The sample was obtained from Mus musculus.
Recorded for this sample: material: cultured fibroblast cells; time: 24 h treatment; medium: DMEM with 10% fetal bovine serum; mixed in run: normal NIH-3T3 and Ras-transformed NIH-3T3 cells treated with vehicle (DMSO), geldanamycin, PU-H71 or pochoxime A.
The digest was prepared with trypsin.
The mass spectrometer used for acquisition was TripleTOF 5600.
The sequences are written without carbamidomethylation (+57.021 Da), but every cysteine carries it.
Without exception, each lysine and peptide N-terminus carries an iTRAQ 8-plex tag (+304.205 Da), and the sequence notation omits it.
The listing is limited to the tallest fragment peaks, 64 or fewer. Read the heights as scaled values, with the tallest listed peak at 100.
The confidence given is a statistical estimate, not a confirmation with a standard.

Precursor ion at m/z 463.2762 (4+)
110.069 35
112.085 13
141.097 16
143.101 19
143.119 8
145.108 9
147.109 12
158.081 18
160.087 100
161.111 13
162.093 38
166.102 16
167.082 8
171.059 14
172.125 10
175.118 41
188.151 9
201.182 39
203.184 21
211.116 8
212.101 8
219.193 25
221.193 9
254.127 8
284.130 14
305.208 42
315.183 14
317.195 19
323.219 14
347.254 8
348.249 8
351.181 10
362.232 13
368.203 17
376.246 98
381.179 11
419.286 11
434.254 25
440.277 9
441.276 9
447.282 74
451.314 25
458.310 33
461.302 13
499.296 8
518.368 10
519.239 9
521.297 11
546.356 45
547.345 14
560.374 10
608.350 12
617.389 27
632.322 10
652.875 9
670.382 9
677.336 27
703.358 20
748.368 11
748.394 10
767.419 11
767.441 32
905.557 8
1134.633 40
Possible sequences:
- AAVAVPNRPPDAVLR: high
Molecular formula: C75[13C]7H140N25[15N]O22
Calculated mass: 1849.0841 Da
Precursor error: -4.5 ppm
Explained intensity: 39%
Bonds covered: 9 of 14
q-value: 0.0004
Protein: Peroxisomal multifunctional enzyme type 2 (Hsd17b4, P51660)
Location: 479-493
Neutral mass: 1849.076 Da
Order taken from the database: P6-R8, P10-D11, A12-L14
Identified fragments: 175.118 y1; 348.249 a1; 368.203 internal PNR; 376.246 b1; 419.286 a2; 441.276 y4-NH3; 447.282 b2; 458.310 y4; 518.368 a3; 546.356 b3; 608.350 y11-H2O^2+; 617.389 b4; 652.875 y12^2+; 670.382 y6; 677.336 internal PNRPPD; 767.441 y7; 1134.633 y10